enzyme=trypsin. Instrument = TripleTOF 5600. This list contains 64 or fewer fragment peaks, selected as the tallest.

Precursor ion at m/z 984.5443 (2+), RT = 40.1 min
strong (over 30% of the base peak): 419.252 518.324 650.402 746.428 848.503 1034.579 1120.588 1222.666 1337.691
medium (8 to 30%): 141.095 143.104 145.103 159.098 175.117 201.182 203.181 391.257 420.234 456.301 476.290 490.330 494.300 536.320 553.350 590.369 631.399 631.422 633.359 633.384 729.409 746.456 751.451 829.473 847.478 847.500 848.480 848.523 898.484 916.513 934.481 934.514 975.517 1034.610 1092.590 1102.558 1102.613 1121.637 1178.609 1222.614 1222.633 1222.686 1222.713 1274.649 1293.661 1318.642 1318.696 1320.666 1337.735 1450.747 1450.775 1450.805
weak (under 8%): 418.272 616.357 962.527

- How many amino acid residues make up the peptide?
  Length: 15 residues.

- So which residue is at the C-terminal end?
  R, that is, arginine.

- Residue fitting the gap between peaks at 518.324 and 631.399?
  The observed gap, 113.075, agrees with the residue mass of leucine or isoleucine (L/I), 113.084.

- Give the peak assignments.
  175.117 y1; 456.301 y4; 553.350 y5; 650.402 y6; 751.451 y7; 848.503 y8; 1034.579 y9; 1222.666 y11; 1337.691 y12; 1450.775 y13; 419.252 b1; 518.324 b2; 631.399 b3; 746.428 b4; 847.478 b5; 934.514 b6; 1120.588 b7; 1318.696 b9; 536.320 y5-NH3; 633.384 y6-NH3; 1320.666 y12-NH3; 729.409 b4-NH3; 829.473 b5-H2O; 916.513 b6-H2O; 391.257 a1; 490.330 a2; 476.290 int(PPPAL)

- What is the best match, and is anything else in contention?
  [iTRAQ8plex]-NVLDTSWPTPPPALR
Certainty: 99%
Could also be: none

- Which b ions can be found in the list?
  b1, b2, b3, b4, b5, b6, b7 and b9.

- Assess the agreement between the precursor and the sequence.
  Calc. m/z 984.5464, error -2.2 ppm.